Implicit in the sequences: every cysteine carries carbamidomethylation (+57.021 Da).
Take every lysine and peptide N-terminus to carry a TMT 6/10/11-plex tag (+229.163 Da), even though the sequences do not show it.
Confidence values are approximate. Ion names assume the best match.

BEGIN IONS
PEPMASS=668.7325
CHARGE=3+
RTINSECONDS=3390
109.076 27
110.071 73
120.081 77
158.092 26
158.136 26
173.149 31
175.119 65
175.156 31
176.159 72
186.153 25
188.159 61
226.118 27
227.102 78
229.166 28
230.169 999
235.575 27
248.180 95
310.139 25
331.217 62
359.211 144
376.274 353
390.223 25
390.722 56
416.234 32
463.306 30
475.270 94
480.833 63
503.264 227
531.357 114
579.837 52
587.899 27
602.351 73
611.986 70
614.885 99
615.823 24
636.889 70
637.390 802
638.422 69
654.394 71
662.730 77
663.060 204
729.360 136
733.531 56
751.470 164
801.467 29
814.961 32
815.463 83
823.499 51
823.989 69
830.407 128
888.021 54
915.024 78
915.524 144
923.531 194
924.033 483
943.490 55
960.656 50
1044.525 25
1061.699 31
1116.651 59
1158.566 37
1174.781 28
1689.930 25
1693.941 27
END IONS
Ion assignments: 376.274 [y(1) +K], 733.531 [y(2) +K], 960.656 [y(4) +NL], 480.833 [y(4)^2+], 1061.699 [y(5) +T], 531.357 [y(5)^2+], 1174.781 [y(6) +L], 587.899 [y(6)^2+], 638.422 [y(7)^2+ +T], 751.470 [y(9)^2+ +PE], 823.499 [y(11)^2+ +GS], 359.211 [b(1) +E], 416.234 [b(2) +G], 503.264 [b(3) +S], 729.360 [b(5) +PE], 830.407 [b(6) +T], 943.490 [b(7) +L], 814.961 [b(11)^2+], 331.217 [a(1)], 475.270 [a(3)], 662.730 [precursor-H2O^3+], 663.060 [precursor-NH3^3+], 230.169 [cleaved tag]
Candidates, best first:
1. EGSPETLTNLKK [99%]
Monoisotopic mass: 2003.1871 Da
Mass error: -5.7 ppm
Explained intensity: 48%
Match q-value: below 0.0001
Protein: Very-long-chain (3R)-3-hydroxyacyl-CoA dehydratase 3 (Hacd3, Q8K2C9)
Position in protein: 136-147
Organism: Mus musculus
Stretches of unproven order: P4-E5, N9-L10

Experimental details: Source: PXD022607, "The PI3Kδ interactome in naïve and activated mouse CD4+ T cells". Sample origin: Mus musculus. Recorded for this sample: material: CD4+ T cell blasts; extract: streptavidin affinity purification; mixed: p110δ-AviTag vs control pull-down, unstimulated vs TCR-stimulated. The peptides result from digestion with trypsin. Instrument used: Q Exactive Plus. Fragmentation used: HCD.